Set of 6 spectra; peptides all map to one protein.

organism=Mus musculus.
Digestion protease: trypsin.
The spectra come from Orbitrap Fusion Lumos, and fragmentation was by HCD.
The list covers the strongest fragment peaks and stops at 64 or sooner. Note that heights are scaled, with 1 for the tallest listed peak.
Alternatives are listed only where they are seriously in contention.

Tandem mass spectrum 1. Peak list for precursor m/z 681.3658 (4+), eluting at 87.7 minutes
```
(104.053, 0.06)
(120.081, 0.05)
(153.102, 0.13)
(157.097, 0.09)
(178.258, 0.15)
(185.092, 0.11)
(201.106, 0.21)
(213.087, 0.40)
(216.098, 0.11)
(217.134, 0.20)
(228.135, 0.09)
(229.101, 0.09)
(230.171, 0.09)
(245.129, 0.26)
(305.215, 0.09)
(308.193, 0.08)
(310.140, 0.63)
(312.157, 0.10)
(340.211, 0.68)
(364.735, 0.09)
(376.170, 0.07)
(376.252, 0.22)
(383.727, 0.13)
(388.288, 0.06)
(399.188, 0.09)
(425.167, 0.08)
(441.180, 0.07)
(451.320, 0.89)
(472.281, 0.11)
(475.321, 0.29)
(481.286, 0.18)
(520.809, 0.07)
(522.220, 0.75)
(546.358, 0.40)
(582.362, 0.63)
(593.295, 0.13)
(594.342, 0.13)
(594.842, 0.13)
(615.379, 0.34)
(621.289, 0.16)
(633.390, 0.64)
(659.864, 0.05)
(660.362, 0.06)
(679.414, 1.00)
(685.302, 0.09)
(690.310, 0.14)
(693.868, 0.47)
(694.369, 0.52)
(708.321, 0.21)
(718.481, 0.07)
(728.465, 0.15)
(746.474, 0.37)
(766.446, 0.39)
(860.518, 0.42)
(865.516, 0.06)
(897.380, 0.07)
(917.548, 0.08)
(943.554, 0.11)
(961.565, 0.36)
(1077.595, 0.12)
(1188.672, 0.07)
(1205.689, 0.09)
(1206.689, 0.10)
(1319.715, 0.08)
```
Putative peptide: (+304.21)-AVASLNTPFMPPDPDVSPMK(+304.21) - very high
What each peak is: 451.320 y1+; 582.362 y2+; 679.414 y3+; 340.211 y3++; 766.446 y4+; 383.727 y4++; 865.516 y5+; 1077.595 y7+; 693.868 y10++; 376.252 b1+; 475.321 b2+; 546.358 b3+; 633.390 b4+; 746.474 b5+; 860.518 b6+; 961.565 b7+; 1205.689 b9+; 615.379 b4-H2O+; 728.465 b5-H2O+; 943.554 b7-H2O+; 718.481 a5+; 157.097 int SP-CO; 185.092 int SP; 201.106 int MP-CO; 213.087 int PD; 216.098 int NT; 217.134 int PF-CO; 228.135 int LN; 229.101 int MP; 245.129 int PF; 310.140 int PPD; 312.157 int PDV; 376.170 int PFM; 399.188 int PDVS; 425.167 int PDPD; 441.180 int MPPD; 522.220 int PPDPD; 621.289 int PPDPDV; 685.302 int PFMPPD; 104.053 Imm-M; 120.081 Imm-F; 305.215 tag ion; 694.369 y10++ iso1; 1206.689 b9+ iso1

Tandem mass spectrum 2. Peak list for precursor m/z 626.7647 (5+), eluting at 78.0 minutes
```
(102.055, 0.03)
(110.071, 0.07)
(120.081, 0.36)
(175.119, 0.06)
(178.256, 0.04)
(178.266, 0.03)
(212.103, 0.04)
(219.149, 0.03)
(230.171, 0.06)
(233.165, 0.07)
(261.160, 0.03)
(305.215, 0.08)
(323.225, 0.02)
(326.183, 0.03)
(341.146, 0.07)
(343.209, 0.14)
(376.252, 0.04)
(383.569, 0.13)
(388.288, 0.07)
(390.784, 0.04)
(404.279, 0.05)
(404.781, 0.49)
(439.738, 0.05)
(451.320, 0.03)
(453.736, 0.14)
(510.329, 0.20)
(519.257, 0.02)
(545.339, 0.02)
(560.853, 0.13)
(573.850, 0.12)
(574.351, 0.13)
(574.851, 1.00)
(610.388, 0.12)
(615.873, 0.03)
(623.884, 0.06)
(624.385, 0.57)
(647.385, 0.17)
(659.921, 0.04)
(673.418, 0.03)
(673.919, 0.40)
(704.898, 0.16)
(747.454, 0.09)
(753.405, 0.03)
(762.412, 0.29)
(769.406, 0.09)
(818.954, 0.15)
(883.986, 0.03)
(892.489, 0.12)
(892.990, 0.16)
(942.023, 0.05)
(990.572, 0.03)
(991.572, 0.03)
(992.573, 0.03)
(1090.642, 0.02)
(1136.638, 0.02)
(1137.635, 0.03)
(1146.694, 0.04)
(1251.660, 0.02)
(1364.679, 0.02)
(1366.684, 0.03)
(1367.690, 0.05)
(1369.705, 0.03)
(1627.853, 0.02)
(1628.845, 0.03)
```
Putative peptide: (+304.21)-AK(+304.21)PNEVVFLDDFGSNLK(+304.21)PAR - very high
What each peak is: 175.119 y1+; 343.209 y3+; 545.339 y7++; 1146.694 y8+; 573.850 y8++; 647.385 y9++; 704.898 y10++; 762.412 y11++; 818.954 y12++; 892.489 y13++; 942.023 y14++; 376.252 b1+; 404.781 b2++; 510.329 b4++; 574.851 b5++; 624.385 b6++; 673.919 b7++; 747.454 b8++; 326.183 y3-NH3+; 753.405 y11-H2O++; 615.873 b6-NH3++; 212.103 int PN; 233.165 int FL-CO; 261.160 int FL; 341.146 int PNE; 102.055 Imm-E; 120.081 Imm-F; 305.215 tag ion; 574.351 y8++ iso1; 892.990 y13++ iso1

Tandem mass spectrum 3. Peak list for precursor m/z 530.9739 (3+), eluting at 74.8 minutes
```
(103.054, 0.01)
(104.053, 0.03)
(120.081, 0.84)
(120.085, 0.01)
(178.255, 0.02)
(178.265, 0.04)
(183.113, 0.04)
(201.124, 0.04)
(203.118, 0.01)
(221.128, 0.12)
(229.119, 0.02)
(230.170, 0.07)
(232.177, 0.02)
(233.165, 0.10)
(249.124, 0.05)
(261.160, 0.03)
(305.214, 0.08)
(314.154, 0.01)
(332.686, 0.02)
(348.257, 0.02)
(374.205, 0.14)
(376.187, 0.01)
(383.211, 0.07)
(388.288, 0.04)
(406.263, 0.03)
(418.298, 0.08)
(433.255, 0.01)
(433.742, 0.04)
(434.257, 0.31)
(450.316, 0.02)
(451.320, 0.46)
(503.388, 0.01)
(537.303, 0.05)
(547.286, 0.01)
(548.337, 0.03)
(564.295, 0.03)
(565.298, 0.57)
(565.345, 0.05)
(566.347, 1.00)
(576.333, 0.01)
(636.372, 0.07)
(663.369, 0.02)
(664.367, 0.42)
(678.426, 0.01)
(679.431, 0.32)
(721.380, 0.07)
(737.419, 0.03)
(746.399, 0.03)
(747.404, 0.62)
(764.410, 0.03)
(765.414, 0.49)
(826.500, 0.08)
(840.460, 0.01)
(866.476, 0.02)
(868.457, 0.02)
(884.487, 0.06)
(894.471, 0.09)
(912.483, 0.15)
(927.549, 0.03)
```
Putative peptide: (+304.21)-EMVTFLDK(+304.21) - very high
What each peak is: 451.320 y1+; 566.347 y2+; 679.431 y3+; 826.500 y4+; 927.549 y5+; 434.257 b1+; 565.298 b2+; 664.367 b3+; 765.414 b4+; 912.483 b5+; 548.337 y2-H2O+; 547.286 b2-H2O+; 747.404 b4-H2O+; 894.471 b5-H2O+; 406.263 a1+; 537.303 a2+; 636.372 a3+; 737.419 a4+; 884.487 a5+; 183.113 int VT-H2O; 201.124 int VT; 221.128 int TF-CO; 229.119 int LD; 233.165 int FL-CO; 249.124 int TF; 261.160 int FL; 376.187 int FLD; 104.053 Imm-M; 120.081 Imm-F; 305.214 tag ion

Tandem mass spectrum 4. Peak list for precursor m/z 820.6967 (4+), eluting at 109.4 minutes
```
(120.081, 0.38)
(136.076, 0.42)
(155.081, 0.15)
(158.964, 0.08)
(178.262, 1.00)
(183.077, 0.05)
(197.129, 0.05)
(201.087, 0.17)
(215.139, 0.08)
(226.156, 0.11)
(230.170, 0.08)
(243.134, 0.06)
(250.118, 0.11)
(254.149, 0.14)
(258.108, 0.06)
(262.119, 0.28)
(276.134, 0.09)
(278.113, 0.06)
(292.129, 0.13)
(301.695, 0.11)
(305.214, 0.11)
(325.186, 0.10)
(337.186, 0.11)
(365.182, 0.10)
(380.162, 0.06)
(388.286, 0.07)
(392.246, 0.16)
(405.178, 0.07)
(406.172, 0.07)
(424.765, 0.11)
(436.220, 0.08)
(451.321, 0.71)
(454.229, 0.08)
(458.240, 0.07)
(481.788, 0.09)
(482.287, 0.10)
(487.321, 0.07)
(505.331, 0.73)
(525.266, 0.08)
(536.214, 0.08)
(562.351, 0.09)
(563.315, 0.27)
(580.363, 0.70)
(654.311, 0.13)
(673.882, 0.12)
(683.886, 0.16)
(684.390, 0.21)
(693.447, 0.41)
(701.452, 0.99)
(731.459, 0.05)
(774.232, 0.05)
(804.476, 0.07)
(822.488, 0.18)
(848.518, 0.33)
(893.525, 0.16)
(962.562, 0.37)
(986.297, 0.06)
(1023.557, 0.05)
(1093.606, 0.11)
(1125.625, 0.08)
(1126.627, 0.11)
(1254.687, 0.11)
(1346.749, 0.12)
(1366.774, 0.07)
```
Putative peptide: (+304.21)-SIPVFNYQLYFQEPGVAEAELEK(+304.21) - very high
What each peak is: 451.321 y1+; 580.363 y2+; 693.447 y3+; 822.488 y4+; 893.525 y5+; 1093.606 y7+; 1346.749 y10+; 673.882 y10++; 392.246 b1+; 505.331 b2+; 701.452 b4+; 848.518 b5+; 962.562 b6+; 1125.625 b7+; 1366.774 b9+; 562.351 y2-H2O+; 804.476 y4-H2O+; 487.321 b2-H2O+; 155.081 int PG; 183.077 int AE-H2O; 197.129 int PV; 201.087 int AE; 215.139 int EL-CO; 243.134 int EL; 250.118 int NY-CO; 254.149 int PGV; 258.108 int QE; 262.119 int FN; 276.134 int FQ; 278.113 int NY; 292.129 int YQ; 325.186 int PGVA; 405.178 int FQE; 406.172 int NYQ; 454.229 int PGVAE; 458.240 int PVFN; 525.266 int PGVAEA; 120.081 Imm-F; 136.076 Imm-Y; 305.214 tag ion; 1126.627 b7+ iso1

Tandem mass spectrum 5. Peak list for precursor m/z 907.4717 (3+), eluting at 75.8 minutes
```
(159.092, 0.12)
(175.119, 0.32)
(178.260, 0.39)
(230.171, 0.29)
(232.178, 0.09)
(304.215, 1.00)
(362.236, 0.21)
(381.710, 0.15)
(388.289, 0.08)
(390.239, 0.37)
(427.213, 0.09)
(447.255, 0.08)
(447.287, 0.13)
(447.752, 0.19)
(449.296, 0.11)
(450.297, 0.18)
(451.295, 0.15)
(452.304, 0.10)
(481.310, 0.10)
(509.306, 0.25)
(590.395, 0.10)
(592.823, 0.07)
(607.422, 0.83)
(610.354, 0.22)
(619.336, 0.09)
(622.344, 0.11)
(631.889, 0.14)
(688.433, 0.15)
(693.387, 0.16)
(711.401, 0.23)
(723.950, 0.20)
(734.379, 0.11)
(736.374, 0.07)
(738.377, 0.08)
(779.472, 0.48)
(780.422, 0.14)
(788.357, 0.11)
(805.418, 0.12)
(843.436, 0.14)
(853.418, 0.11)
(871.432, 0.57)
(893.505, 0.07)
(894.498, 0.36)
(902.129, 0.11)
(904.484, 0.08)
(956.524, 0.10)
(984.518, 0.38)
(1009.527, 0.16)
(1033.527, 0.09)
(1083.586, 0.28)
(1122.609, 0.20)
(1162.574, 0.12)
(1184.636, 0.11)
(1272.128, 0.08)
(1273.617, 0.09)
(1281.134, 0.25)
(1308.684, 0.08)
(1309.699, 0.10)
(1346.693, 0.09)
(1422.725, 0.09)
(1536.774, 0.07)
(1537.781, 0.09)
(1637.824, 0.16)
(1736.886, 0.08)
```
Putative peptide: (+304.21)-GFTTC(+57.02)IVTNNWLDDGDK(+304.21)R - very high
What each peak is: 175.119 y1+; 607.422 y2+; 304.215 y2++; 779.472 y4+; 390.239 y4++; 894.498 y5+; 447.752 y5++; 1009.527 y6+; 1122.609 y7+; 1308.684 y8+; 1422.725 y9+; 1536.774 y10+; 1637.824 y11+; 1736.886 y12+; 362.236 b1+; 509.306 b2+; 610.354 b3+; 711.401 b4+; 871.432 b5+; 984.518 b6+; 1083.586 b7+; 1184.636 b8+; 590.395 y2-NH3+; 693.387 b4-H2O+; 853.418 b5-H2O+; 481.310 a2+; 843.436 a5+; 956.524 a6+; 159.092 Imm-W; 1309.699 y8+ iso1; 1537.781 y10+ iso1

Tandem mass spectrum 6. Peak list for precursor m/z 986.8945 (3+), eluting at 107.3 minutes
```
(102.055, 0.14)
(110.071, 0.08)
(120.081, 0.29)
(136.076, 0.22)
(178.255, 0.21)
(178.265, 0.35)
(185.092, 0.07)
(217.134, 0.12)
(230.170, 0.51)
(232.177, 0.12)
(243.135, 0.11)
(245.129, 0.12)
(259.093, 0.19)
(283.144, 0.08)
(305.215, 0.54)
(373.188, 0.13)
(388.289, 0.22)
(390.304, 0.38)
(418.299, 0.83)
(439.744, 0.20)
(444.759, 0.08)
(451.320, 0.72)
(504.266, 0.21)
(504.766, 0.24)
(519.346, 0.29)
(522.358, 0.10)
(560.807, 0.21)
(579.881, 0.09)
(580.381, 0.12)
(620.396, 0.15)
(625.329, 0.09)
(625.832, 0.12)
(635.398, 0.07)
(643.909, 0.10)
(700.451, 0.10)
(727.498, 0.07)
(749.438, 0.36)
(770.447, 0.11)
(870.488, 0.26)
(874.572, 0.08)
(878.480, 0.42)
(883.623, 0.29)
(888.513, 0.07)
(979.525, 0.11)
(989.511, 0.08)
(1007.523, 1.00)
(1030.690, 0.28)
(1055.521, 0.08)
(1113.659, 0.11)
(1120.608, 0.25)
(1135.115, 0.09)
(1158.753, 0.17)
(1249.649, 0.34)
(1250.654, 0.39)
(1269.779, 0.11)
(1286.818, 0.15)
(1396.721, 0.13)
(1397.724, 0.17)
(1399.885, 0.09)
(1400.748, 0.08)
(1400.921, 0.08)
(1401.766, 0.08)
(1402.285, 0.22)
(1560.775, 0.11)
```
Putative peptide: (+304.21)-ITTEEEIEFYIQQFK(+304.21)K(+304.21) - very high
What each peak is: 451.320 y1+; 883.623 y2+; 1030.690 y3+; 1158.753 y4+; 579.881 y4++; 1286.818 y5+; 643.909 y5++; 1399.885 y6+; 700.451 y6++; 418.299 b1+; 519.346 b2+; 620.396 b3+; 749.438 b4+; 878.480 b5+; 1007.523 b6+; 1120.608 b7+; 1249.649 b8+; 1396.721 b9+; 1269.779 y5-NH3+; 635.398 y5-NH3++; 989.511 b6-H2O+; 390.304 a1+; 979.525 a6+; 243.135 int EI; 259.093 int EE; 580.381 int FK(+304.21); 102.055 Imm-E; 120.081 Imm-F; 136.076 Imm-Y; 305.215 tag ion; 1250.654 b8+ iso1; 1397.724 b9+ iso1

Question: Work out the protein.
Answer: Bifunctional epoxide hydrolase 2 (Ephx2, P34914).

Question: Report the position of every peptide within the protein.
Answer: GFTTCIVTNNWLDDGDKR (116-133), AKPNEVVFLDDFGSNLKPAR (175-194), EMVTFLDK (314-321), AVASLNTPFMPPDPDVSPMK (352-371), SIPVFNYQLYFQEPGVAEAELEK (375-397), ITTEEEIEFYIQQFKK (440-455).

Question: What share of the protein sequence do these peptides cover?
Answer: The sequence coverage is 105 of 554 residues, equal to 19%.